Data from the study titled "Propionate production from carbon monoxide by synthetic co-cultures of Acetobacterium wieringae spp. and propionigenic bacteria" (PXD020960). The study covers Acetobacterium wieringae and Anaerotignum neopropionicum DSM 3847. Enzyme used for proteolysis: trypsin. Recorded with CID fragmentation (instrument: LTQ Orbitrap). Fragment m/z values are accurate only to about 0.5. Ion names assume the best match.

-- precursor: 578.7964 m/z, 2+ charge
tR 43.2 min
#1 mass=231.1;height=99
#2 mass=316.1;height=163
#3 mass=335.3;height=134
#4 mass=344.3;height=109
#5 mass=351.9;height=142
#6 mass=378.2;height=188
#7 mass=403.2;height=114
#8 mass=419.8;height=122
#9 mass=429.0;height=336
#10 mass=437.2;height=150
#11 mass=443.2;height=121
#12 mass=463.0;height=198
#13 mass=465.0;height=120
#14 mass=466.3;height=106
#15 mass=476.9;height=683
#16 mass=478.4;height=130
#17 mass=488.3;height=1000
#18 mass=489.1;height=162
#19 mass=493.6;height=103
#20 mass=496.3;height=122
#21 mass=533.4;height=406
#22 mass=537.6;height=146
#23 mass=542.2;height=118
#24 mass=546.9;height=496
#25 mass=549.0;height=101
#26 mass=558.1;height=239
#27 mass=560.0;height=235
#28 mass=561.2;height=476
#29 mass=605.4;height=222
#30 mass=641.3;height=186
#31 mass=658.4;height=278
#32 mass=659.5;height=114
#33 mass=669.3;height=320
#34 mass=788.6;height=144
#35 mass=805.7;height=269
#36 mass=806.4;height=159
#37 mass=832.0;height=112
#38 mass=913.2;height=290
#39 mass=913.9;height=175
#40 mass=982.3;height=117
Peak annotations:
y4: 488.3
y6: 658.4
y7: 805.7
y7++: 403.2
y8++: 476.9
b3: 351.9
b6: 669.3
y6-NH3 or a6: 641.3
y6 M+1: 659.5
Assignment: FGFM[Oxidation]GIPFPK [99%]
Modifications: oxidation on M4
Precursor mass error: -0.4 ppm
Intensity explained: 35%
Cleavages seen: 4 of 9
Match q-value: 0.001
Order taken from the database: F1-G2, G5-I6, P7-K10